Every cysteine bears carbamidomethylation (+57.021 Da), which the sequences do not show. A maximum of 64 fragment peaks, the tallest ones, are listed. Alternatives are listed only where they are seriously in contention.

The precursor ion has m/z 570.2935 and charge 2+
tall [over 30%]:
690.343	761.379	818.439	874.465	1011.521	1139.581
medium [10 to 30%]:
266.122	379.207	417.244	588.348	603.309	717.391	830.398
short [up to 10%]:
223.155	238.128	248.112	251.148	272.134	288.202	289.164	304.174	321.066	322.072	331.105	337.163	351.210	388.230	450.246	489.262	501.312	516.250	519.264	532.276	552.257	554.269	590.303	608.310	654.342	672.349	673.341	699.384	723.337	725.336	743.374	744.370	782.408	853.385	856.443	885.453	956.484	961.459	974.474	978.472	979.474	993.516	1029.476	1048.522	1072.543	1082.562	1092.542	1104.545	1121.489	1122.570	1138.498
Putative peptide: GAHLASADELR
Match confidence: confident, 99%
Elemental formula: C47H78N16O17; Mass error: -0.6 ppm; Bonds covered: 9 of 10; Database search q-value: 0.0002; Protein: Sushi domain-containing protein 5 (SUSD5, O60279); Organism: Homo sapiens; Order not shown by the fragments: L10-R11
Annotated peaks: [(223.155, "int HL-CO"), (238.128, "a3+"), (248.112, "b3-H2O+"), (251.148, "int HL"), (266.122, "b3+"), (288.202, "y2+"), (337.163, "y6-NH3++"), (379.207, "b4+"), (417.244, "y3+"), (450.246, "b5+"), (519.264, "b6-H2O+"), (532.276, "y4+"), (590.303, "b7-H2O+"), (603.309, "y5+"), (608.310, "b7+"), (690.343, "y6+"), (723.337, "b8+"), (743.374, "y7-H2O+"), (761.379, "y7+"), (856.443, "y8-H2O+"), (874.465, "y8+"), (993.516, "y9-H2O+"), (1011.521, "y9+"), (1082.562, "y10+"), (1139.581, "precursor+")]

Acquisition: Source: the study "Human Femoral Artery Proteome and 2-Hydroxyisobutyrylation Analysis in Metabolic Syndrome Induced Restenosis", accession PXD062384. Sample species: Homo sapiens. Digestion: trypsin. Note that the instrument was timsTOF Pro. The software merged each recognised isotope cluster into one peak at charge 1.